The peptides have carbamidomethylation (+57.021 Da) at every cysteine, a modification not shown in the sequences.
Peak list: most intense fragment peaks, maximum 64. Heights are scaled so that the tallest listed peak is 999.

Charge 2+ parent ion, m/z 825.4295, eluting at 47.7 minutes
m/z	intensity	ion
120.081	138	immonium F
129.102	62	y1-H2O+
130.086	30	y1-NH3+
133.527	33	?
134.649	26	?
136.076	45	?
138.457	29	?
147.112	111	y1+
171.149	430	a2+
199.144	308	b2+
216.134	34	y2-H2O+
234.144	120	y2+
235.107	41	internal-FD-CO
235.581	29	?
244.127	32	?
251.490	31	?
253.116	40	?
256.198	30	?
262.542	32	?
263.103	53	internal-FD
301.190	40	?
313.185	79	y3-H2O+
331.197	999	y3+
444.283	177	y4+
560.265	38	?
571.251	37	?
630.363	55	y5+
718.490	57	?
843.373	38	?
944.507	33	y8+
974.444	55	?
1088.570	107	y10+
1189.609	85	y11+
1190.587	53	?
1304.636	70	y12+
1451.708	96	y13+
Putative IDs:
1. VVFDTGSSNLWIPSK: near certain, 99%
Chemical formula: C76H116N18O23
Explained intensity: 82%
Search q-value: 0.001
Protein: Cathepsin D (ctsD, O76856)
Protein positions: 78-92

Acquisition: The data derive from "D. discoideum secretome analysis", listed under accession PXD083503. The sample is from Dictyostelium discoideum. Sample details: material: culture supernatant (secretome); treatment: starvation; time: 6 h; medium: phosphate buffer-sorbitol with 100 µM CaCl2. Proteins were proteolysed with trypsin. Run on Q Exactive.